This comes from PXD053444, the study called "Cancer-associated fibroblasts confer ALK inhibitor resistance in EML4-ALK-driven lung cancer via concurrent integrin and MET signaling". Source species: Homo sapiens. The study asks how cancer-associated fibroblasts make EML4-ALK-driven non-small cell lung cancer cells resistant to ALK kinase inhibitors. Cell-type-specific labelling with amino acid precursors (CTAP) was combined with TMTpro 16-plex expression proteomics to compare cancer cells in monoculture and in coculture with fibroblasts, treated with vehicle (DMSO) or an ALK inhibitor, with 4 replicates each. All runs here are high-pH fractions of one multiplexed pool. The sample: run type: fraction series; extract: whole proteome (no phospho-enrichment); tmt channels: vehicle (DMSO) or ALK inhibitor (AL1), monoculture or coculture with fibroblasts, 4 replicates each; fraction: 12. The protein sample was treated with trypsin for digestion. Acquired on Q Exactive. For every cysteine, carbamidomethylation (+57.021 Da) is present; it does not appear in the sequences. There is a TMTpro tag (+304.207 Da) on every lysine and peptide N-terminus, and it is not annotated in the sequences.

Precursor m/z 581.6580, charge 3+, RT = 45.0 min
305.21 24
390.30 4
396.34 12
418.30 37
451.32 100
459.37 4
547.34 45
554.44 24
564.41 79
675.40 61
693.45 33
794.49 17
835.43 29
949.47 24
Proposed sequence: LEQCNTELK
Chance of being right: 0.99
Molecular formula: C62[13C]14H129N15[15N]4O24S; Monoisotopic mass: 1741.9530 Da; Mass error: -0.5 ppm; Cleavages seen: 8 of 8; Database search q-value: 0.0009; Neutral mass: 1741.952 Da
Annotation:
305.21 24 intact tag
390.30 4 a1
396.34 12 ?
418.30 37 b1
451.32 100 y1
459.37 4 ?
547.34 45 b2
554.44 24 ?
564.41 79 y2
675.40 61 b3
693.45 33 y3
794.49 17 y4
835.43 29 b4
949.47 24 b5